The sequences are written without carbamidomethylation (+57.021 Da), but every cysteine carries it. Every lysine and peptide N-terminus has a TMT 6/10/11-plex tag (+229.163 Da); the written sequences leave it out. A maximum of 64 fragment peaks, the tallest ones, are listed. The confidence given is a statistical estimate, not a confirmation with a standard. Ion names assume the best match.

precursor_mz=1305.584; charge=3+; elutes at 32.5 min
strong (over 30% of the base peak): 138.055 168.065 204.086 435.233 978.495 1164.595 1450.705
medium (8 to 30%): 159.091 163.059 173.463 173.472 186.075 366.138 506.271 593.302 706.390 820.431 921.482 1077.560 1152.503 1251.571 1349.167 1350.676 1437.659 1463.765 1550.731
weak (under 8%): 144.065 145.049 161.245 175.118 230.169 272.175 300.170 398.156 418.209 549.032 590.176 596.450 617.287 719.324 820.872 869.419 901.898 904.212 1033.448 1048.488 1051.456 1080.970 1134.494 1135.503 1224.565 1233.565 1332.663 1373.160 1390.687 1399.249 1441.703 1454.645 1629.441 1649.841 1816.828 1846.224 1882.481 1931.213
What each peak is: no ion series assigned
ID: no confident match
Observed mass: 3913.730 Da

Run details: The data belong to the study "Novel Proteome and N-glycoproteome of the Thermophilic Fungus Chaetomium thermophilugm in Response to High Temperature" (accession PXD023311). The specimen is from Thermochaetoides thermophila. Experimental condition: strain: CGMCC 3.17990; material: mycelium; medium: CCM medium; time: 3 days growth; temperature: 30, 50 and 55 °C mixed in one TMT set; fraction: 18. The proteins underwent trypsin digestion. Fragment spectra were generated by HCD and measured on Q Exactive Plus.